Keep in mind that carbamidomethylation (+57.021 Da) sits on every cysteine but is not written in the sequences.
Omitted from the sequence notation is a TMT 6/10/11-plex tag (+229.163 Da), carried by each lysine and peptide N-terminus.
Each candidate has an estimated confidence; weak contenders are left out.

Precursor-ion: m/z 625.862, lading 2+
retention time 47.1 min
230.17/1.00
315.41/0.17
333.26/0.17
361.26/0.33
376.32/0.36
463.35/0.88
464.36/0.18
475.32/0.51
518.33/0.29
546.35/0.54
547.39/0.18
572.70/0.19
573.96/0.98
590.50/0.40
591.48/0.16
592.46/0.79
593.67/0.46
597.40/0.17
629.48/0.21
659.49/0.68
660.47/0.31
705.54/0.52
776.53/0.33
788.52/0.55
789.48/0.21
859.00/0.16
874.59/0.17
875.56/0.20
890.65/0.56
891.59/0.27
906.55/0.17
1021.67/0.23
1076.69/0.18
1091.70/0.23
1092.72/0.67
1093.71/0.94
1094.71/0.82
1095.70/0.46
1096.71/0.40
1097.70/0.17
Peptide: MNAIESK
ID confidence: confident
Alternatives: none in contention
PTMs: only the fixed ones; Molecular formula: C48[13C]8H97N11[15N]2O16S; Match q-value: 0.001; From protein: Uncharacterized protein (PECAL_3P07860, A0A8J2SFD1); Position in protein: 489-495; Protein's organism: Pelagomonas calceolata
Matched peaks: a1+ at 333.26 | b1+ at 361.26 | y1+ at 376.32 | y2+ at 463.35 | y2+ iso1 at 464.36 | b2+ at 475.32 | a3+ at 518.33 | b3+ at 546.35 | b3+ iso1 at 547.39 | y3+ at 592.46 | b4+ at 659.49 | b4+ iso1 at 660.47 | y4+ at 705.54 | y5+ at 776.53 | b5+ at 788.52 | b5+ iso1 at 789.48 | b6+ at 875.56 | y6+ at 890.65 | y6+ iso1 at 891.59

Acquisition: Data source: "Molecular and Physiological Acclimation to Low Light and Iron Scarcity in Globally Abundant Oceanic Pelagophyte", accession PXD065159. Biological source: Pelagomonas calceolata. Sample details: strain: CCMP1756; material: cells; medium: Aquil synthetic seawater; mixed conditions: iron replete, deplete and resupply at high and low light, day and night, plus pooled reference; fraction: 10. enzyme=trypsin. Fragmentation: CID; instrument: LTQ Orbitrap Velos. Fragment m/z values are accurate only to about 0.5.